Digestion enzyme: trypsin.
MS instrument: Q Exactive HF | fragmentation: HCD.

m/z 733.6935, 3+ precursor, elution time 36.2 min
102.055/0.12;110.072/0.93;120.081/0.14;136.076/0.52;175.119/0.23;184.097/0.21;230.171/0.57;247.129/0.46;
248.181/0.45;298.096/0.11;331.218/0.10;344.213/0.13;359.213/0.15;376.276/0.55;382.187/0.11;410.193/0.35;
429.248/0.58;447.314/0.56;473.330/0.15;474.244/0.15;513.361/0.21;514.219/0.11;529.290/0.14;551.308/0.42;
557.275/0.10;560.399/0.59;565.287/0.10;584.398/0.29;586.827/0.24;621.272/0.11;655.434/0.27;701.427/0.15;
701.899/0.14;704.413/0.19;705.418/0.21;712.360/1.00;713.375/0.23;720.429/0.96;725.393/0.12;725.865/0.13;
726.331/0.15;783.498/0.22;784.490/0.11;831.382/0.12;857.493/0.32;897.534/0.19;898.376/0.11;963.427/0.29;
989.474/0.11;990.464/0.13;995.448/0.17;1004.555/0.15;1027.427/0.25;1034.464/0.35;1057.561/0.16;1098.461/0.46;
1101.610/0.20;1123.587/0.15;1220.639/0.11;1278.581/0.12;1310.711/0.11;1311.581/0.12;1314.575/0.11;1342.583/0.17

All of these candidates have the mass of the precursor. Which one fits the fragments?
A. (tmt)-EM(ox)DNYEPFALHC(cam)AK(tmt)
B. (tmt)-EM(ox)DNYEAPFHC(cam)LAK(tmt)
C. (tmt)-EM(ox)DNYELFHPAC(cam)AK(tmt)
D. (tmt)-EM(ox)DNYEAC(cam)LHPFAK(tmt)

The answer is (tmt)-EM(ox)DNYEAPFHC(cam)LAK(tmt), option B. Series b and y, matched ions: 10 for A, 16 for B, 7 for C and 10 for D.

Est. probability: 0.98
Peak identities:
- imm. E, 102.055
- imm. H, 110.072
- imm. F, 120.081
- imm. Y, 136.076
- whole tag, 230.171
- int. HC(cam), 298.096
- a1, 331.218
- b1, 359.213
- y1, 376.276
- int. PFH, 382.187
- y5++, 429.248
- y2, 447.314
- y7++, 551.308
- b3-CH4SO, 557.275
- y3, 560.399
- y8++, 586.827
- b3, 621.272
- p-CH4SO+++, 712.360
- y4, 720.429
- y5, 857.493
- b5, 898.376
- b6-CH4SO, 963.427
- y6, 1004.555
- b6, 1027.427
- b7-CH4SO, 1034.464
- b7, 1098.461
- y7, 1101.610
- b9-CH4SO, 1278.581
- b9, 1342.583